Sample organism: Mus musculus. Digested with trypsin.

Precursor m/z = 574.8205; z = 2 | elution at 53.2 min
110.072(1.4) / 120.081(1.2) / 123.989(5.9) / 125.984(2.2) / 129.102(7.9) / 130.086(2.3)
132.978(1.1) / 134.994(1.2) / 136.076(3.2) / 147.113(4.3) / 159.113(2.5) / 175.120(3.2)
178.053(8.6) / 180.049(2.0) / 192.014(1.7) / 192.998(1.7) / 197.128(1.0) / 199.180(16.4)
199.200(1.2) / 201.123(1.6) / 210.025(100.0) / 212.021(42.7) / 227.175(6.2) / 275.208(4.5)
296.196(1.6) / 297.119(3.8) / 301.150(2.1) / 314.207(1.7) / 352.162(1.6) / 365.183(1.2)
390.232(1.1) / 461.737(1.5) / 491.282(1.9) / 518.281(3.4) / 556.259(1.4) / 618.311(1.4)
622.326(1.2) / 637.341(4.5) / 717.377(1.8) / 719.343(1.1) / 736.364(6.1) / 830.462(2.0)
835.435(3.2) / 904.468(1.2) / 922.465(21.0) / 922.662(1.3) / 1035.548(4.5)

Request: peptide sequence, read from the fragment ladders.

A precursor at m/z 574.8205 with charge 2+ means a neutral mass of 1147.626 Da.

y fragments, read from the C-terminus, starting with one water and one proton (19.018):
y1 147.113: +128.095 = K
y2 275.208: +128.095 = K
y3 390.232: +115.024 = D
y4 491.282: +101.050 = T
y5 622.326: +131.044 = M
y6 736.364: +114.038 = N
y7 835.435: +99.071 = V
y8 922.465: +87.030 = S
y9 1035.548: +113.083 = L/I
Delta (MH+ - last y): 113.09 = L/I

The b series is read from the N-terminus and starts from a proton (1.007):
b2 227.175: +226.168 = perhaps L/I + L/I
b3 314.207: +87.032 = S

The matched peptide reads ILSVNMTDKK and has a calculated mass of 1147.627 Da. The ladders do not distinguish L from I.

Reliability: 99%
Peak assignments:
147.113: y1
275.208: y2
390.232: y3
491.282: y4
622.326: y5
736.364: y6
835.435: y7
922.465: y8
461.737: y8^2
1035.548: y9
518.281: y9^2
227.175: b2
314.207: b3
129.102: y1-18
130.086: y1-17
719.343: y6-17
296.196: b3-18
199.180: a2
301.150: internal SVN